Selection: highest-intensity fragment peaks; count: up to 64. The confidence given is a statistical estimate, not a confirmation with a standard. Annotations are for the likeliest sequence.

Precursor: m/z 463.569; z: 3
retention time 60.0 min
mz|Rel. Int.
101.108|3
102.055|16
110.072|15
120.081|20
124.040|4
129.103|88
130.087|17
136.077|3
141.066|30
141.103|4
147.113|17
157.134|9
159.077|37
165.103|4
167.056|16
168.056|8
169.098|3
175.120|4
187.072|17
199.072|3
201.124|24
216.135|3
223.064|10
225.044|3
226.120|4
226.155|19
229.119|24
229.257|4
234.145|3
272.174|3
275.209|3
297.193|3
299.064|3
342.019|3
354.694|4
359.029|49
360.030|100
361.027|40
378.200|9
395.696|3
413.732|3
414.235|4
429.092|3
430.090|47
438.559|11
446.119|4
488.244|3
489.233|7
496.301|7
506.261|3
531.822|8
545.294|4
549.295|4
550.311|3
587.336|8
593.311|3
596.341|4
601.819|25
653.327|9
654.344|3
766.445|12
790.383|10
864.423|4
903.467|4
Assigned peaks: y1 +K = 147.113, y2 +S = 234.145, y4 +GS = 378.200, y5 +Q = 506.261, y6 +F = 653.327, y7 +H = 790.383, y7++ = 395.696, y8 +L = 903.467, y11++ +GNK = 601.819, b2 +GE = 187.072, y1-H2O = 129.103, y1-NH3 = 130.087, y2-H2O = 216.135, y5-H2O = 488.244, y5-NH3 = 489.233, y11-NH3++ = 593.311, a2 = 159.077, Imm-K = 101.108, Imm-E = 102.055, Imm-H = 110.072, Imm-F = 120.081
Putative peptide: GEGNKLHFQGSSK
Assignment confidence: 0.99
Mods: none
Calculated monoisotopic mass: 1387.6844 Da
Explained intensity: 38%
Cleavages seen: 8 of 12
Protein: Co-chaperone protein daf-41 (daf-41, Q23280)
Protein's organism: Caenorhabditis elegans
Neutral mass: 1387.685 Da
Order not shown by the fragments: G1-E2, G3-K5, G10-S11

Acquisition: Derived from Caenorhabditis elegans. The sample: material: whole animals, neuronal proteins labelled by TurboID; genotype: pan-neuronal pkc-1(A160E) gain of function; pan-neuronal TurboID; time: young adult; extract: streptavidin-enriched proteins, phosphopeptides. Cleaved with trypsin. Acquisition: HCD on Q Exactive HF.